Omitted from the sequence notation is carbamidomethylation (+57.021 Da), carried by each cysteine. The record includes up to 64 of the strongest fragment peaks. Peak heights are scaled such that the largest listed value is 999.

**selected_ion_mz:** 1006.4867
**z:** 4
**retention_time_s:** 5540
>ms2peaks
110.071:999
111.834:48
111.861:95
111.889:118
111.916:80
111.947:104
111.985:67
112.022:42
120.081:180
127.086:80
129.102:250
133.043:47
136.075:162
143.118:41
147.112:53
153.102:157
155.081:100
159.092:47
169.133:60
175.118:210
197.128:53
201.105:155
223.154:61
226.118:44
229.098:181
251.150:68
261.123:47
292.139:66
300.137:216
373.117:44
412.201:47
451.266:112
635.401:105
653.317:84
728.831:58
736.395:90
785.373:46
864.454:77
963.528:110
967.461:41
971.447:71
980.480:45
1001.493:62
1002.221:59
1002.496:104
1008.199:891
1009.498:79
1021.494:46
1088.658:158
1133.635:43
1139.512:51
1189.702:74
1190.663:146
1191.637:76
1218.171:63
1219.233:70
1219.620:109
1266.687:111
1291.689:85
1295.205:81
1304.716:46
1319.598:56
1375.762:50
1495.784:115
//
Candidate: KICNHPYMFQHIEESFSEHLGFTGGIVQGLDLYR (confidence 0.90)
Molecular formula: C182H268N48O52S2
Calculated mass: 4021.9244 Da
Error: -1.7 ppm
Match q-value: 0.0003
Species: Homo sapiens
Measured neutral mass: 4021.918 Da
Stretches of unproven order: K1-H5, P6-Q10, E13-E18, H19-L20, G21-F22, T23-G24, G25-I26, G29-D31, L32-Y33
Fragment annotation: H immonium 110.071, F immonium 120.081, C(cam) immonium 133.043, Y immonium 136.075, y1+ 175.118, y3+ 451.266, b5+ 653.317, b11++ 728.831, y6+ 736.395, b12++ 785.373, y7+ 864.454, y8+ 963.528, p-NH3++++ 1002.221, y10+ 1133.635, b18++ 1139.512, y12+ 1291.689, b10+ 1319.598, y14+ 1495.784

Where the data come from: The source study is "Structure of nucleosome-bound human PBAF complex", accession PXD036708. Taxonomy: Homo sapiens. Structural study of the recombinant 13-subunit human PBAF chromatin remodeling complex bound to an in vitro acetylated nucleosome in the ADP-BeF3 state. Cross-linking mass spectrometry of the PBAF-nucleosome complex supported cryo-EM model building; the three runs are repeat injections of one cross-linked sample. Experimental condition: strain: Expi293F; material: purified recombinant PBAF complex bound to acetylated nucleosome; treatment: DSS cross-linking with ADP-BeF3. Digestion was done with trypsin. The mass spectrometer used was Q Exactive, with HCD as the fragmentation method.